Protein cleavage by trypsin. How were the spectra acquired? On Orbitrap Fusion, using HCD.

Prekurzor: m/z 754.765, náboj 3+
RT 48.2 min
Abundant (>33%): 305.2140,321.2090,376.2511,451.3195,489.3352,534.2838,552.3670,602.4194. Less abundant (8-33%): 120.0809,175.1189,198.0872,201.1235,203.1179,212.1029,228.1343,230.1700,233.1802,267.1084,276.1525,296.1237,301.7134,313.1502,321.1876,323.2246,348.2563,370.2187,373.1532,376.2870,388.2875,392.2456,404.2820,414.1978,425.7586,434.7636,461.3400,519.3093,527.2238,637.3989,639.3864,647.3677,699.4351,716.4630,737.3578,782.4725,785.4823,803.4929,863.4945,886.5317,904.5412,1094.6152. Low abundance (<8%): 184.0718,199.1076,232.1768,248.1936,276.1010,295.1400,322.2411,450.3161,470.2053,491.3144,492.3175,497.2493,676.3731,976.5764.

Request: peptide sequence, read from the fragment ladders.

With m/z 754.765 and charge 3+, the precursor has a neutral mass of 2261.273 Da.

y series (read from the C-terminus; start 19.018, water plus a proton):
y1 451.3195: +432.3017 = K(+304.21)
y2 552.3670: +101.0475 = T
y3 699.4351: +147.0681 = F
Whole peptide (MH+) minus the last y ion: 1562.85 = an unresolved gap

b ladder (N-terminus first), start = proton (1.007):
b1 376.2511: +375.2438 = A with the terminal +304.21
b2 489.3352: +113.0841 = L/I
b3 602.4194: +113.0842 = L/I
b4 716.4630: +114.0436 = N
b5 803.4929: +87.0299 = S
b6 904.5412: +101.0483 = T

The complement of y 699.4351 lies 659.31 from b 904.5412: an unresolved gap

So far the sequence reads [+304.2071]-ALLNST{659.31}FTK[+304.2071], with masses in place of the unread parts. Any L could be I.

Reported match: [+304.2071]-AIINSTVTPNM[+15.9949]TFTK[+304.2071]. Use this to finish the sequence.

VTPNM[+15.9949]T accounts for the 659.31 gap (calc. 659.295).
The whole peptide comes to 2261.259 Da, against 2261.273 measured.

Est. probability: 0.90
Annotation: 451.3195 = y1, 552.3670 = y2, 699.4351 = y3, 376.2511 = b1, 489.3352 = b2, 602.4194 = b3, 716.4630 = b4, 803.4929 = b5, 904.5412 = b6, 782.4725 = y4-18, 1094.6152 = y7-64, 785.4823 = b5-18, 886.5317 = b6-18, 348.2563 = a1, 461.3400 = a2, 199.1076 = internal TP, 201.1235 = internal TV, 212.1029 = internal PN, 228.1343 = internal IN, 295.1400 = internal TPN-18, 313.1502 = internal TPN, 120.0809 = imm(F), 305.2140 = cleaved tag